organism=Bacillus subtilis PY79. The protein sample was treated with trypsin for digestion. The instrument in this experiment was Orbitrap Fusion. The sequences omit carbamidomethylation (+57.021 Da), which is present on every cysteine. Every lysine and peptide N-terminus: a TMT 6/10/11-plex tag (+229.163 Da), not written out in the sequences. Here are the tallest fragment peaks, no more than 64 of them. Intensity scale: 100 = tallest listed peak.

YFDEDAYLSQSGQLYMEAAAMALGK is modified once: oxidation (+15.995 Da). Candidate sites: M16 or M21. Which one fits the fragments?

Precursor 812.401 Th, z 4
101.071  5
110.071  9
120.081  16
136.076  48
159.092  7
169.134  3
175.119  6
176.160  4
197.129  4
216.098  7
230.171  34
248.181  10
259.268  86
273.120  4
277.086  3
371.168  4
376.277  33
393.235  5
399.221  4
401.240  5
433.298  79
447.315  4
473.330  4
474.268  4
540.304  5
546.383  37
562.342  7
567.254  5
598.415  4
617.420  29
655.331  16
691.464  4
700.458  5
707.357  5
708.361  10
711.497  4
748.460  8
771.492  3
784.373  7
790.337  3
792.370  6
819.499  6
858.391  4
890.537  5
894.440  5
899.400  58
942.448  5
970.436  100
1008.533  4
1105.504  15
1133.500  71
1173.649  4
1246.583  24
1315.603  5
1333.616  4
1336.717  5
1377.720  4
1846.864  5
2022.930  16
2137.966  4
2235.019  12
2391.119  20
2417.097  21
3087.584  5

The location is M16: YFDEDAYLSQSGQLYM(+15.99)EAAAMALGK. The modification must be on M16, not on M21, to fit y5 at 748.460, y6 at 819.499 and y7 at 890.537.

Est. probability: 0.99
Fragment matches: 101.071 imm. Q, 120.081 imm. F, 136.076 imm. Y, 216.098 SQ internal, 230.171 tag ion, 273.120 QSG internal, 277.086 M(+15.99)E internal, 376.277 y1, 393.235 b1, 433.298 y2, 540.304 b2, 546.383 y3, 617.420 y4, 655.331 b3, 748.460 y5, 784.373 b4, 819.499 y6, 890.537 y7, 899.400 b5, 942.448 a6, 970.436 b6, 1105.504 a7, 1133.500 b7, 1173.649 y10-CH4SO, 1246.583 b8, 1315.603 b9-H2O, 1333.616 b9, 1336.717 y11-CH4SO, 1846.864 b14